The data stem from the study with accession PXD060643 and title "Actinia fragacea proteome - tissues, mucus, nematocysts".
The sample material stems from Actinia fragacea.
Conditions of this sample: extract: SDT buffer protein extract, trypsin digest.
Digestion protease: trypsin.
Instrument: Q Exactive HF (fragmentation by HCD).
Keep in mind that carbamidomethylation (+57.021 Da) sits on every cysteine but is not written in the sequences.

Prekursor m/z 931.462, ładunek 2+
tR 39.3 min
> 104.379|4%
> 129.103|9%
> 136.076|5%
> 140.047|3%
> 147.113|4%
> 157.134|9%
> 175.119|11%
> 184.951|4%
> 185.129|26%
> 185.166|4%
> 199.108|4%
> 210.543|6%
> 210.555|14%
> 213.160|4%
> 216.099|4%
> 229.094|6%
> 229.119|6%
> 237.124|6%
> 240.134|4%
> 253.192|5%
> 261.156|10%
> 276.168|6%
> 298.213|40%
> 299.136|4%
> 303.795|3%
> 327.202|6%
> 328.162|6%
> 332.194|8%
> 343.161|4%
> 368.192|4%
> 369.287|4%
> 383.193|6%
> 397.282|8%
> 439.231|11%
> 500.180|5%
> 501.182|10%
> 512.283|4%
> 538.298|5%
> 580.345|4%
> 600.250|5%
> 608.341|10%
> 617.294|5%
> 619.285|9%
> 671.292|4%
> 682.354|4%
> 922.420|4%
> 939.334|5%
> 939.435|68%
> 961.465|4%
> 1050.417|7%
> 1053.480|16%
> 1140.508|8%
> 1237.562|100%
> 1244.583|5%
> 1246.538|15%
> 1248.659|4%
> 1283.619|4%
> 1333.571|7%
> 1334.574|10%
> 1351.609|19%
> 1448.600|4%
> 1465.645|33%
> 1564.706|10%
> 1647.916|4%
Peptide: AIIVNNPSNPCGSVYTR, fairly confident, 90%
Mods: only the fixed ones; Molecular formula: C79H128N24O26S; Theoretical neutral mass: 1860.9152 Da; Explained intensity: 68%; From protein: Tyrosine aminotransferase (LOC116288334, A0A6P8H657); Neutral mass: 1860.909 Da
What each peak is: 136.08: Y immonium, 157.13: a(2), 175.12: y(1), 185.13: b(2), 185.17: internal-IV-CO, 213.16: internal-IV, 229.09: internal-NN, 276.17: y(2), 298.21: b(3), 299.14: internal-NPS, 327.20: internal-IVN, 328.16: internal-VNN, 369.29: a(4), 397.28: b(4), 439.23: y(3), 538.30: y(4), 608.34: b(6)-NH3, 619.29: y(11)++, 682.35: y(6), 922.42: y(8)-NH3, 939.44: y(8), 1053.48: y(9), 1140.51: y(10), 1237.56: y(11), 1334.57: y(12)-NH3, 1351.61: y(12), 1465.65: y(13), 1564.71: y(14)